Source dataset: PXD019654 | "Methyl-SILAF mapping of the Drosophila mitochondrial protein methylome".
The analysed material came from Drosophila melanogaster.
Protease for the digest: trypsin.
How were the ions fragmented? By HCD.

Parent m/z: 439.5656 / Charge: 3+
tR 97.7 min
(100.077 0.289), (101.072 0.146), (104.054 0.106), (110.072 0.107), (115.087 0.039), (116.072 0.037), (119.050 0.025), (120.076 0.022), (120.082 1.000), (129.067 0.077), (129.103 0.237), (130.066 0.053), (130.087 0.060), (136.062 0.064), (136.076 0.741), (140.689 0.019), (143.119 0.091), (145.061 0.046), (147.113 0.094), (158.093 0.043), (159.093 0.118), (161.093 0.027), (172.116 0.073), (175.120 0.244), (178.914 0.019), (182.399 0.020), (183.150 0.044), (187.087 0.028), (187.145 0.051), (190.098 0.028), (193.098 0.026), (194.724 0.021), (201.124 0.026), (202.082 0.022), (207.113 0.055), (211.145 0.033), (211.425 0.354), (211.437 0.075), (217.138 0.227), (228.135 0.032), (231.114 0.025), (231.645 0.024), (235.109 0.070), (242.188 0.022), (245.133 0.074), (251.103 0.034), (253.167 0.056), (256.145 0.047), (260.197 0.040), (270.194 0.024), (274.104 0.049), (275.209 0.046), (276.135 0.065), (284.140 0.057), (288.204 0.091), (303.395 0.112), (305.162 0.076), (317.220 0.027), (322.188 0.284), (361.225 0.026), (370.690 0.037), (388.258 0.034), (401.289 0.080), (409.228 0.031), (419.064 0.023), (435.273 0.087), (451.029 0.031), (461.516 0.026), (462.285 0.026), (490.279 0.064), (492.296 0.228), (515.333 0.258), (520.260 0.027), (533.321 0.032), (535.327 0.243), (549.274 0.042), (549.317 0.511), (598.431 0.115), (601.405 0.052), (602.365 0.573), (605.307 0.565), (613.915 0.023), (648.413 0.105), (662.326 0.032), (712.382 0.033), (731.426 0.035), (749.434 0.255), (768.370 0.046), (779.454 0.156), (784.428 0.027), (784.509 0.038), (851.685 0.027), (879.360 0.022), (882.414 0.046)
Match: LRGYDYGGIFR (0.99)
Molecular formula: C61H89N17O16; Theoretical neutral mass: 1315.6673 Da; Mass error: +5.8 ppm; Share of listed intensity explained: 41%; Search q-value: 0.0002; Neutral mass: 1315.675 Da; Stretches of unproven order: L1-R2, G3-Y4
What each peak is: 175.120 = y1, 322.188 = y2, 435.273 = y3, 492.296 = y4, 549.317 = y5, 712.382 = y6, 270.194 = b2, 490.279 = b4, 605.307 = b5, 768.370 = b6, 882.414 = b8, 158.093 = y1-NH3, 305.162 = y2-NH3, 253.167 = b2-NH3, 462.285 = a4, 228.135 = int(GGI), 120.082 = immonium F, 136.076 = immonium Y